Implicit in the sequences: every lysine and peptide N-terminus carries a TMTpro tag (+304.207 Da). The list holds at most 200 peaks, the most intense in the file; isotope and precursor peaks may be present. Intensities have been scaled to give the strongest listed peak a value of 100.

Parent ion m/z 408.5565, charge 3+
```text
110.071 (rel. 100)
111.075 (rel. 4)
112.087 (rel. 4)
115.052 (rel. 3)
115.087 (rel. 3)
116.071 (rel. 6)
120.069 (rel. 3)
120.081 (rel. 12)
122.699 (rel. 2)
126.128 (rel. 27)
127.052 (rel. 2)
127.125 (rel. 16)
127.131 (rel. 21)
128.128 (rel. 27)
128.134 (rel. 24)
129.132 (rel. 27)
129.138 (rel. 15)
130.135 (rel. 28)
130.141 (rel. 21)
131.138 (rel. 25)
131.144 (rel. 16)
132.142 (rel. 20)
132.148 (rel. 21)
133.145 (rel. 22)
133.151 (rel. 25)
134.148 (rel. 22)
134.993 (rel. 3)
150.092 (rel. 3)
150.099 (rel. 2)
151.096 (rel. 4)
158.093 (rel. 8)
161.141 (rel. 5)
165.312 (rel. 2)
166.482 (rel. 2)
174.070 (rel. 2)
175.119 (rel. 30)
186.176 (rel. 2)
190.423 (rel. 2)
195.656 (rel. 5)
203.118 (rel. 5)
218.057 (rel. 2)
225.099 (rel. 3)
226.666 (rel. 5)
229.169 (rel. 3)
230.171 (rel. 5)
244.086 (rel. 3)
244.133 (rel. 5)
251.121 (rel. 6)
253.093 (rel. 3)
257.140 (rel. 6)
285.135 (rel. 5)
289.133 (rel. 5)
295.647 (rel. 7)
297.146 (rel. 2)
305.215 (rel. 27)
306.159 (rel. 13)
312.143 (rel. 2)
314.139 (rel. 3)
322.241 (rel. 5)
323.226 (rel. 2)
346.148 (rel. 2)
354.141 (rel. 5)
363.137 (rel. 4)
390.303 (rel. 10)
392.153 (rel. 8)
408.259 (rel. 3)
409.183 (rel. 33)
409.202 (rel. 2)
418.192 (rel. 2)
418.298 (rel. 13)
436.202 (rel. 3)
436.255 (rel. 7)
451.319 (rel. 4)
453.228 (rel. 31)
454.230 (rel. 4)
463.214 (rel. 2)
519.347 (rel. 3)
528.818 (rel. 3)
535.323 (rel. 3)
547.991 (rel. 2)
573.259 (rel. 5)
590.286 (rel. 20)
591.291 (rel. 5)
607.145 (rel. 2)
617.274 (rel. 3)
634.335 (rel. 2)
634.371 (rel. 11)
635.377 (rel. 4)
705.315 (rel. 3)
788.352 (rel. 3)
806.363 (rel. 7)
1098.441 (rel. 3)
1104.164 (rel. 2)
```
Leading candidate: ITDHFMR (confidence 99%)
Mods: only the fixed ones; Calculated mass: 1222.6453 Da; Mass error: +1.9 ppm; Intensity explained: 79%; Bonds covered: 6 of 6; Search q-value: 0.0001; From protein: Poly(ADP-ribose) glycohydrolase (PARG, Q86W56); Position in protein: 410-416; Taxon: Homo sapiens; Precursor neutral mass: 1222.648 Da
What each peak is: 110.07 [immonium H] | 453.23 [y3] | 175.12 [y1] | 130.14 [tag reporter] | 128.13 [tag reporter] | 305.22 [tag ion] | 129.13 [tag reporter] | 126.13 [tag reporter] | 133.15 [tag reporter] | 131.14 [tag reporter] | 128.13 [tag reporter] | 134.15 [tag reporter] | 133.15 [tag reporter] | 127.13 [tag reporter] | 130.14 [tag reporter] | 132.15 [tag reporter] | 132.14 [tag reporter] | 590.29 [y4] | 131.14 [tag reporter] | 127.13 [tag reporter] | 129.14 [tag reporter] | 306.16 [y2] | 418.30 [b1] | 120.08 [immonium F] | 634.37 [b3] | 390.30 [a1] | 158.09 [y1-NH3] | 295.65 [y4(2+)] | 806.36 [y6] | 257.14 [internal-HF-CO] | 285.14 [internal-HF] | 591.29 [y4 iso1] | 354.14 [internal-TDH] | 289.13 [y2-NH3] | 573.26 [y4-NH3] | 111.08 [immonium H iso1] | 454.23 [y3 iso1] | 635.38 [b3 iso1] | 112.09 [immonium R-NH3] | 253.09 [internal-DH] | 788.35 [y6-H2O] | 436.20 [y3-NH3] | 705.32 [y5] | 519.35 [b2] | 225.10 [internal-DH-CO]

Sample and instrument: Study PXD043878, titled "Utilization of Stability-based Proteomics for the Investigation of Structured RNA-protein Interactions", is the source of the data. The sample originates from Homo sapiens. The sample: strain: LNCaP; material: nuclear lysate. Proteins were proteolysed with trypsin. The fragmentation method was HCD, and the measurements were made on Orbitrap Exploris 480.